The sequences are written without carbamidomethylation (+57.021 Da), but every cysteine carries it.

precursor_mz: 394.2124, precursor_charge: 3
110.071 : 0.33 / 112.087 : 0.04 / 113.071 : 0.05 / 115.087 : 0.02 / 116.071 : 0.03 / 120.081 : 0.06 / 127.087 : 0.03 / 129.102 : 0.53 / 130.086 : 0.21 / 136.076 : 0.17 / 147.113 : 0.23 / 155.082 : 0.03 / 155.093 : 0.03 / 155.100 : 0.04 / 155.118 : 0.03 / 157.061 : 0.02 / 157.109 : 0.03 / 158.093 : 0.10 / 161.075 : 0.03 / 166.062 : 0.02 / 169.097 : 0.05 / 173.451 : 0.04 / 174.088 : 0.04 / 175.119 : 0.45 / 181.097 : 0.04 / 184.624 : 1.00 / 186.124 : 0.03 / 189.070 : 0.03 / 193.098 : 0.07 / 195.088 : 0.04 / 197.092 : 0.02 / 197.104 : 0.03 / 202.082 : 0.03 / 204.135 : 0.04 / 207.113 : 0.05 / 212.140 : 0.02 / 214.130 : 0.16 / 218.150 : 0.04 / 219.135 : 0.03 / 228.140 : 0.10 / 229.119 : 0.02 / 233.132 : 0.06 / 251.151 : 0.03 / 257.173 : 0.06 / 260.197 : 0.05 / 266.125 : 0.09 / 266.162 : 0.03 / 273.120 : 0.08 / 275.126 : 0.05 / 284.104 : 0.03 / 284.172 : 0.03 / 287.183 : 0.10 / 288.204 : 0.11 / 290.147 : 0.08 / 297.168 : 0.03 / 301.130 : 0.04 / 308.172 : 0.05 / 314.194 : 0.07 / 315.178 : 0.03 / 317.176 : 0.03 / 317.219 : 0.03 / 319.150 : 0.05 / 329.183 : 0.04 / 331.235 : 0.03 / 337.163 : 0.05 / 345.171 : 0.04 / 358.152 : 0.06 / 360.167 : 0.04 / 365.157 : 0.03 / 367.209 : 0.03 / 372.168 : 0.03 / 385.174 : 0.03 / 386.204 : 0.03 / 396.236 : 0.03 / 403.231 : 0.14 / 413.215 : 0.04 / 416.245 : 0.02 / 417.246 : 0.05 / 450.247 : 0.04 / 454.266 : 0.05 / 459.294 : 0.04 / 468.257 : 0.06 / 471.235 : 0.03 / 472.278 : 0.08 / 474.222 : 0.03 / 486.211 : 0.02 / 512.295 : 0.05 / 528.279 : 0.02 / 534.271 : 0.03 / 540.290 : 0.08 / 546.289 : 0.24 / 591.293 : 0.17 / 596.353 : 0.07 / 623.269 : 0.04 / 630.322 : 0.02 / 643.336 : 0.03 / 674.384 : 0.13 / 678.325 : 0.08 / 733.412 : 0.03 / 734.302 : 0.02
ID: VNSFHHQALK
Posterior probability: 99%
Could also be: -
Mods: none | Elemental formula: C53H81N17O14 | Explained intensity: 22% | Source protein: Peptidase C26 (HMPREF0397_0372, D5RAY7) | Observed mass: 1179.615 Da
What each peak is: y1 at 147.113 | y2 at 260.197 | y3 at 331.235 | y4 at 459.294 | y5 at 596.353 | y6 at 733.412 | y6^2+ at 367.209 | y1-H2O at 129.102 | y1-NH3 at 130.086 | b2-NH3 at 197.092 | a2 at 186.124 | imm H at 110.071 | imm F at 120.081

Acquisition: Sample organism: Fusobacterium nucleatum subsp. nucleatum ATCC 23726. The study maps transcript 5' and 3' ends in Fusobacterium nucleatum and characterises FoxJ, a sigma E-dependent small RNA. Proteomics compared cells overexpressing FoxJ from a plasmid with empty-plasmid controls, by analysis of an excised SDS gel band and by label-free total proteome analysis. The sample: strain: ATCC 23726; material: cells; genome: NZ_CP028109.1. Peptides were produced with trypsin as the protease. Fragmentation: HCD; instrument: Orbitrap Fusion.